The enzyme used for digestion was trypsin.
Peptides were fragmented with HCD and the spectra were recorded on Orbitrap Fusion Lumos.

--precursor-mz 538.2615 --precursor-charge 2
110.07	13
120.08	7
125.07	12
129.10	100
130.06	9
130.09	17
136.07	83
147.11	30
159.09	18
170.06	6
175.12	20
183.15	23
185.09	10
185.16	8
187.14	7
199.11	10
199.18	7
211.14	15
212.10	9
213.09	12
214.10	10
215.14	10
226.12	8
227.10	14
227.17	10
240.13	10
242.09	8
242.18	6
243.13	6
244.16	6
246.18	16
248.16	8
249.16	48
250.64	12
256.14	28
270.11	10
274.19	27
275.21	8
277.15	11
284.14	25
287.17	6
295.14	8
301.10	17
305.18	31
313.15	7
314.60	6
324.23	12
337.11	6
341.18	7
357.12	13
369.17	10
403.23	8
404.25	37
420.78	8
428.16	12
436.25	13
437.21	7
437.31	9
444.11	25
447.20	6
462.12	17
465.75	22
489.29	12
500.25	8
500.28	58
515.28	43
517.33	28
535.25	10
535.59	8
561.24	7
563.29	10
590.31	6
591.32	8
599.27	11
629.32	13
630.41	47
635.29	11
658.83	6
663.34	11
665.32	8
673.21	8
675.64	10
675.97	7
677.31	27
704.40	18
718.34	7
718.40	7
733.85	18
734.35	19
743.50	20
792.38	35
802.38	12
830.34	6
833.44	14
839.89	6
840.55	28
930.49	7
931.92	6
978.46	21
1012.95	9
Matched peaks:
| m/z | ion |
|---|---|
| 147.11 | y1 +K |
| 246.18 | y2 +V |
| 515.28 | y5 +PGD |
| 629.32 | y6 +N |
| 792.38 | y7 +Y |
| 978.46 | y8 +W |
| 284.14 | b2 +PW |
| 447.20 | b3 +Y |
| 561.24 | b4 +N |
| 830.34 | b7 +PGD |
| 129.10 | y1-H2O |
| 130.09 | y1-NH3 |
| 256.14 | a2 |
| 270.11 | internal PGD |
| 369.17 | internal PGDV |
| 136.07 | immonium Y |
| 159.09 | immonium W |
Top candidate: PWYNPGDVK [very high, 99%]
Modified residues: none
Formula: C51H70N12O14
Monoisotopic mass: 1074.5134 Da
Matched intensity: 30%
Bond coverage: 6 of 8
Measured neutral mass: 1074.508 Da
Termini: one end was not made by the enzyme
Residues whose order the peaks leave open: P5-D7